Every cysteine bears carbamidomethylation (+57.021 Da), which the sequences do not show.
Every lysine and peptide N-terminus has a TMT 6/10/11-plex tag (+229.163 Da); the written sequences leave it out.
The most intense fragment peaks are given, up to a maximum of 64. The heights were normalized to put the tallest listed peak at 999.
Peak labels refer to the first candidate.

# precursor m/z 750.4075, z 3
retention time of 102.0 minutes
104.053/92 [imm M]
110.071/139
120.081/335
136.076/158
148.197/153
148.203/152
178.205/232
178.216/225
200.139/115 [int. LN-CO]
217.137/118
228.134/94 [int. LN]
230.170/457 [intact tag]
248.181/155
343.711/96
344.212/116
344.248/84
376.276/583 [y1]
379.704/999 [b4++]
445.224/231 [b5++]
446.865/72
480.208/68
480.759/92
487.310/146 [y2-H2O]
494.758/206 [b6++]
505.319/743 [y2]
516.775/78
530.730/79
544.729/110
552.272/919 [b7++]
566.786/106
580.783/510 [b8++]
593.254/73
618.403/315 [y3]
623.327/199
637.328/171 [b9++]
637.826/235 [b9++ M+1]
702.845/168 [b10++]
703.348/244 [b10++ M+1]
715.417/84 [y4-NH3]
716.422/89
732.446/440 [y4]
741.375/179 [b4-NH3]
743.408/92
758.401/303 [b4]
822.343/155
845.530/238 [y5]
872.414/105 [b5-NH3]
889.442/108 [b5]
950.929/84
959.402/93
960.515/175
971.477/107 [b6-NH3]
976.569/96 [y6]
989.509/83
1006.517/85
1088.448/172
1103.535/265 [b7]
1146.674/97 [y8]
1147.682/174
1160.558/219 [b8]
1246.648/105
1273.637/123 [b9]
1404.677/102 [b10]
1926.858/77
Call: REQDMVN[Deamidated]GIMLNIEK, 99%
Molecular formula: C90[13C]8H167N23[15N]2O30S2
Precursor mass error: +2.0 ppm
Share of listed intensity explained: 67%
Cleavages seen: 11 of 14
Protein's organism: Felis catus
Measured neutral mass: 2248.201 Da

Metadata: The sample analysed here came from Felis catus. Digestion of the proteins employed trypsin. Measured on Orbitrap Fusion Lumos.